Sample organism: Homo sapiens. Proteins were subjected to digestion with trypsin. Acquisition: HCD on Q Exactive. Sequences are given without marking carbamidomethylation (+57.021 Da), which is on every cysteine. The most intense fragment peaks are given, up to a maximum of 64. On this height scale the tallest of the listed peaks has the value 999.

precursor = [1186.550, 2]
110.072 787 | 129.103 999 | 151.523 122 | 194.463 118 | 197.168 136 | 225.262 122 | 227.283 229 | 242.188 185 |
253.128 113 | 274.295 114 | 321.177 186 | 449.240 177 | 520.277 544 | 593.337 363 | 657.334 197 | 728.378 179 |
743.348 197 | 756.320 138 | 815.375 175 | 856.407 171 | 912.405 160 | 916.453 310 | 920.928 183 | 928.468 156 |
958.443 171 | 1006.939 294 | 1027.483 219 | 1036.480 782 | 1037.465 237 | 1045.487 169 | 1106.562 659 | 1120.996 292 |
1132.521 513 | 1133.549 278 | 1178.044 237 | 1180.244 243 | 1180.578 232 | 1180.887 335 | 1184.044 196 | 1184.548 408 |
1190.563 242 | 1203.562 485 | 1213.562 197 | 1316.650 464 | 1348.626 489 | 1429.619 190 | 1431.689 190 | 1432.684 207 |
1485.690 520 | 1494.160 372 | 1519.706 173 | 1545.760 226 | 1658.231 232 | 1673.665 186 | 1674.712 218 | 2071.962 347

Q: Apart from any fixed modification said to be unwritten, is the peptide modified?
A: The answer is no.

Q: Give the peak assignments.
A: 110.072 is immonium H, 242.188 is b2, 743.348 is b13^2+, 815.375 is b7, 856.407 is b15^2+, 912.405 is b16-NH3^2+, 920.928 is b16^2+, 928.468 is b8, 1006.939 is b18^2+, 1120.996 is b20^2+, 1178.044 is p-NH3^2+, 1190.563 is b10, 1348.626 is b12, 1485.690 is b13

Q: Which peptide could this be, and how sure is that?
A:
  KLAEEEDLFDSAHPEEGDLDL (confident)